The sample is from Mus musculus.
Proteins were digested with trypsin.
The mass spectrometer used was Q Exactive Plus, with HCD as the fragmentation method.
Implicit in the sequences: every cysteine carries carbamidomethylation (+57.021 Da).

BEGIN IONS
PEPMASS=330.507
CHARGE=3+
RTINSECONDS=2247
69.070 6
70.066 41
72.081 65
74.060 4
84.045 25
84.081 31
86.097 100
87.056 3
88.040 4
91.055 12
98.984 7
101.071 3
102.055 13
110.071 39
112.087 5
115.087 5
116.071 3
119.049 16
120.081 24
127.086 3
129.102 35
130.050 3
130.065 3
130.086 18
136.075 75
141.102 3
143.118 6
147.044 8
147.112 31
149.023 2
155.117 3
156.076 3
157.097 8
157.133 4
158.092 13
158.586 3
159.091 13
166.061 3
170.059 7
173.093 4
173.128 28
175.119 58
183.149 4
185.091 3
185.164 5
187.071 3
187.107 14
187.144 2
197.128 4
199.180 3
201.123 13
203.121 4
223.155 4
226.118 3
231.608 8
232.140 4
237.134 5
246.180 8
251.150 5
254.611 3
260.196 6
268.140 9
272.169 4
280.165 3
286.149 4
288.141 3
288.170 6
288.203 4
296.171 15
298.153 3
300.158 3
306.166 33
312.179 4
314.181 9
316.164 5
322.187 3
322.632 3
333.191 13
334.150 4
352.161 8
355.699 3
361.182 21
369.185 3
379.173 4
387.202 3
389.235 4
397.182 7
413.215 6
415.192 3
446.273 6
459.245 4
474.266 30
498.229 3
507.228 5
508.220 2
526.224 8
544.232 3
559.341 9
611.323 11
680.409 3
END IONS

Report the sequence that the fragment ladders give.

With a charge of 3+, the precursor at m/z 330.507 amounts to 988.499 Da as a neutral molecule.

Reading from the C-terminal end, the y series starts at water plus a proton (19.018):
y1 147.112: +128.094 = K
y2 333.191: +186.079 = W
y3 446.273: +113.082 = L/I
Mass difference, last y ion to MH+: 543.23 = a stretch of undetermined residues

Take a proton (1.007) as the start and read the b series from the N-terminus:
b2 286.149: +285.142 = a mass that would fit E + R, or V + W
b3 415.192: +129.043 = E
b4 544.232: +129.040 = E
What remains between the final b ion and the whole peptide (MH+, less water)? 427.26 = a stretch of undetermined residues

These steps get as far as [285.142]EELWK, leaving the gaps open. L = Leu or Ile.

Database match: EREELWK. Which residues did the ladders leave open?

The gap of 285.142 is ER, calculated 285.144.
Whole peptide: calculated 988.498 Da, measured 988.499.

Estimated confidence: good, 95%
Peak assignments:
86.097  Imm-L/I
129.102  y1-H2O
147.112  y1
84.081  Imm-K-NH3
84.045  Imm-E-H2O
130.086  y1-NH3
102.055  a1
333.191  y2
159.091  Imm-W
268.140  b2-H2O
526.224  b4-H2O
397.182  b3-H2O
446.273  y3
112.087  Imm-R-NH3
316.164  y2-NH3
74.060  y1++
286.149  b2
544.232  b4
387.202  a3
415.192  b3
158.586  y2-NH3++